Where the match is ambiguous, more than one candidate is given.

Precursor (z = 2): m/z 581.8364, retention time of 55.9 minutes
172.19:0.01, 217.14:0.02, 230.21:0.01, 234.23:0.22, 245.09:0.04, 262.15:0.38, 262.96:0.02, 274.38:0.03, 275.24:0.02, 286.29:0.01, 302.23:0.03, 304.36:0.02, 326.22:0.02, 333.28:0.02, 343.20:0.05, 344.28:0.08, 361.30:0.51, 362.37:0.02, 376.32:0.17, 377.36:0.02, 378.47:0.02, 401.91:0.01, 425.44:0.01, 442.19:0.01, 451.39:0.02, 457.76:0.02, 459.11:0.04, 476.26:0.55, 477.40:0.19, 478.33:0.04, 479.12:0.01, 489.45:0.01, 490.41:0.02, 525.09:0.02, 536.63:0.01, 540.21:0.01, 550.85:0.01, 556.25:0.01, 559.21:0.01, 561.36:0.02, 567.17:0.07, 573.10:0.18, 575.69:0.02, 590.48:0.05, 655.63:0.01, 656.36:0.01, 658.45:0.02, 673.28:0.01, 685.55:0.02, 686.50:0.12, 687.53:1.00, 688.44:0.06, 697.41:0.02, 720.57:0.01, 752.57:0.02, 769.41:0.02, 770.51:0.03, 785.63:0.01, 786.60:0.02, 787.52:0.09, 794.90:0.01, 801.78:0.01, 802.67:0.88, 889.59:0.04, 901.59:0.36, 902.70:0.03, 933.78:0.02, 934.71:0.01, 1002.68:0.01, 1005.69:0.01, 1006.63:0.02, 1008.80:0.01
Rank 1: NFVDPITK[TMT6plex] - confident
Elemental formula: C51[13C]4H88N11[15N]O15 | Mass error: -1.2 ppm | Intensity explained: 86% | Source protein: Desmoplakin (Dsp, E9Q557) | Residues: 2183-2190
Ion assignments:
a2: 234.23
b2-NH3: 245.09
b2: 262.15
a3: 333.28
b3-H2O: 343.20
b3-NH3 or y4(2+): 344.28
b3: 361.30
b3 M+1: 362.37
y1: 376.32
y1 M+1: 377.36
y6(2+): 451.39
b4: 476.26
y2: 477.40
y2 M+1: 478.33
parent-H2O(2+): 573.10
y3: 590.48
b6: 686.50
y4: 687.53
y4 M+1: 688.44
b7-H2O: 769.41
b7-NH3: 770.51
b7: 787.52
y5: 802.67
y6: 901.59
y6 M+1: 902.70

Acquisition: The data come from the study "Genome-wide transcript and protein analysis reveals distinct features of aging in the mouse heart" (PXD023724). Sampled organism(s): Mus musculus. Recorded for this sample: strain: Diversity Outbred; material: heart; mixed in run: 10 mice of ages 6, 12 and 18 months, both sexes. Cleavage enzyme: trypsin. The peptide ions were fragmented by CID; the mass spectrometer was Orbitrap Fusion. MS2 resolution: low (0.5 m/z tolerance).